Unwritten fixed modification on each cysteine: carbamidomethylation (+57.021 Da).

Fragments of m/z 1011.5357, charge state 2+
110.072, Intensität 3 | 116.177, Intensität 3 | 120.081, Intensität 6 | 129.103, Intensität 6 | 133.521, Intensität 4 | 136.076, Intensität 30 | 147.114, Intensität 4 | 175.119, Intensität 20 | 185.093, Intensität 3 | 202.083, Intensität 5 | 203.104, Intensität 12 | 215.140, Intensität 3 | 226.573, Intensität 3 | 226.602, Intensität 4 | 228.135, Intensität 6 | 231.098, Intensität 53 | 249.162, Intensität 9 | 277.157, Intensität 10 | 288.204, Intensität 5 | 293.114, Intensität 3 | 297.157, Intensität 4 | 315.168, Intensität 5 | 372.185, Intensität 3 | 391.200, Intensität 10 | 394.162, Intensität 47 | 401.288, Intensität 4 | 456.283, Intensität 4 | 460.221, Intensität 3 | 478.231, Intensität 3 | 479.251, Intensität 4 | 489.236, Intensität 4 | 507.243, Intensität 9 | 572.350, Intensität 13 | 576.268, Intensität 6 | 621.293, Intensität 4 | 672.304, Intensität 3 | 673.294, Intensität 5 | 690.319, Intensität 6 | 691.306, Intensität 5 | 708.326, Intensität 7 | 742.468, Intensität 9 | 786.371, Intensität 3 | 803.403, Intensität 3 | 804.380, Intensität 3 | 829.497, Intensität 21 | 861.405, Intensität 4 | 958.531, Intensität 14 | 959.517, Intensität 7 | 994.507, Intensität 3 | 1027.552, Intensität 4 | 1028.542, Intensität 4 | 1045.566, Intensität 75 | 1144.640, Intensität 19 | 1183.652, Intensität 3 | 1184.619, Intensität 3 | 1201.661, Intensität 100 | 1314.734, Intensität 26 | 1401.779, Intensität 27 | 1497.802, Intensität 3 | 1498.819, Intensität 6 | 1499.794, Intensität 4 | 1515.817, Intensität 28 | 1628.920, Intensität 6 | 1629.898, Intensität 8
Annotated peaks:
y1 175.12
y2 288.20
y3 401.29
y5 572.35
y7 742.47
y8 829.50
y9 958.53
y10 1045.57
y11 1144.64
y12 1201.66
y13 1314.73
y14 1401.78
y15 1515.82
y16 1628.92
b2 231.10
b3 394.16
b4 507.24
b5 621.29
b6 708.33
y10-H2O 1027.55
y10-NH3 1028.54
y12-H2O 1183.65
y12-NH3 1184.62
y15-H2O 1497.80
b4-H2O 489.24
b6-H2O 690.32
b6-NH3 691.31
b7-H2O 803.40
b7-NH3 804.38
b8-NH3 861.41
a2 203.10
a4 479.25
NS internal 202.08
LN internal 228.14
YL-CO internal 249.16
YL internal 277.16
EY internal 293.11
LNS-H2O internal 297.16
LNS internal 315.17
YLN internal 391.20
YLNS internal 478.23
imm(Y) 136.08
What it could be:
1. TEYLNSLGVSESGLGNLIR (confidence 0.99)
Modified residues: none
Formula: C87H144N24O31
Theoretical neutral mass: 2021.0429 Da
Error: +6.9 ppm
Matched intensity: 87%
Backbone bonds with an ion: 15 of 18
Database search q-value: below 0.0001
Neutral mass: 2021.057 Da

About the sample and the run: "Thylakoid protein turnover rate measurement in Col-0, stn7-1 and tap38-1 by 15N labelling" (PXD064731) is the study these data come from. The biological material was derived from Arabidopsis thaliana. Sample conditions: strain: Col-0; genotype: wild type; treatment: 15N metabolic labelling. Digest: trypsin. Instrument: Orbitrap Exploris 240, HCD.